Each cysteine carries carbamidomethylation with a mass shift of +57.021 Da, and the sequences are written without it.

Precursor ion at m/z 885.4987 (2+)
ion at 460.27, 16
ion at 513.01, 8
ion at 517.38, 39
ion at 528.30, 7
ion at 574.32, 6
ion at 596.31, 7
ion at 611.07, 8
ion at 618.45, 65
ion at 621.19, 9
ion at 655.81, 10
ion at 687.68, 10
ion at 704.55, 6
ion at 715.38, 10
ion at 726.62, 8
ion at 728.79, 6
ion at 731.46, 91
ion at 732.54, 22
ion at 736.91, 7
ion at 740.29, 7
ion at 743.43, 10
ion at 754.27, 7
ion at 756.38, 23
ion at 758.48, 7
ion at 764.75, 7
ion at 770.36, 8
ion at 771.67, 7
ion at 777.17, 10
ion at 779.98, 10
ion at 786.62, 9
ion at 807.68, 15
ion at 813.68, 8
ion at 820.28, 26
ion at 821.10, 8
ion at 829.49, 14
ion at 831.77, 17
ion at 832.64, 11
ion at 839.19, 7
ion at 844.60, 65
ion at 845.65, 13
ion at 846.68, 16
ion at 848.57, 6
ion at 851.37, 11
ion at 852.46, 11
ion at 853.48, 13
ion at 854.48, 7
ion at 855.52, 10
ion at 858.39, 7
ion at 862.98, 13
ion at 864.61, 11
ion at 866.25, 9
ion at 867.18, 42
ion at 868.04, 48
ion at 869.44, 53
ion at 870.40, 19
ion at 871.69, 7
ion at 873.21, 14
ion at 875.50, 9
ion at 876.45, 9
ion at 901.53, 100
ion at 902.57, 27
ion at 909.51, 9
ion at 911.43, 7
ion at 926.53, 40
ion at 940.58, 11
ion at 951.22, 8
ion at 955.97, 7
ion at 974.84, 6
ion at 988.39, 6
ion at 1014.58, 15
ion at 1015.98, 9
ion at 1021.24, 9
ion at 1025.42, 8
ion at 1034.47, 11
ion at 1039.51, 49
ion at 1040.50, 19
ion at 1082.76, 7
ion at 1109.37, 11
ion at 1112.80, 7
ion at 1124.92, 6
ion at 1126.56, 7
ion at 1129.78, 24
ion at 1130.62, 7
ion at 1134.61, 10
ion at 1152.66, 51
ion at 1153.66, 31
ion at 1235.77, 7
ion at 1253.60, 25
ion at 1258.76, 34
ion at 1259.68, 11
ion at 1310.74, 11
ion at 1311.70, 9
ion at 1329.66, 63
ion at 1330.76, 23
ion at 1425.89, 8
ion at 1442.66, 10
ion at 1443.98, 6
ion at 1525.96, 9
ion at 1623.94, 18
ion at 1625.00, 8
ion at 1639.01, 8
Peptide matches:
1. VDIIAEDLGIITGDVVK, 0.70
2. VDIIAEDLGLITGDVVK, 0.30
The I/L forms fit the peaks equally well.
Precursor neutral mass: 1768.983 Da
Assigned peaks (best match):
mz,ion
460.27,y4
517.38,y5
618.45,y6
731.46,y7
844.60,y8
901.53,y9
1014.58,y10
1129.78,y11
1258.76,y12
1329.66,y13
756.38,b7
869.44,b8
926.53,b9
1039.51,b10
1152.66,b11
1253.60,b12
1310.74,b13
1623.94,b16
1134.61,b11-H2O
1235.77,b12-H2O
876.45,parent-H2O 2+
732.54,y7 M+1
845.65,y8 M+1
870.40,b8 M+1
902.57,y9 M+1
1040.50,b10 M+1
1130.62,y11 M+1
1153.66,b11 M+1
1259.68,y12 M+1
1330.76,y13 M+1
1625.00,b16 M+1

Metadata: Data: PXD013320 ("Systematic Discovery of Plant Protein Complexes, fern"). Sample origin: Ceratopteris richardii. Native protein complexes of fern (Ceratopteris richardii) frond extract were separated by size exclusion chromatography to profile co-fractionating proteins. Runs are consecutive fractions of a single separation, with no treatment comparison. Recorded for this sample: run type: fraction series; material: frond extract; extract: native extract, size exclusion chromatography. Enzyme: trypsin. MS/MS acquired on Orbitrap Fusion. Fragment masses are of low resolution, good to about 0.5 m/z.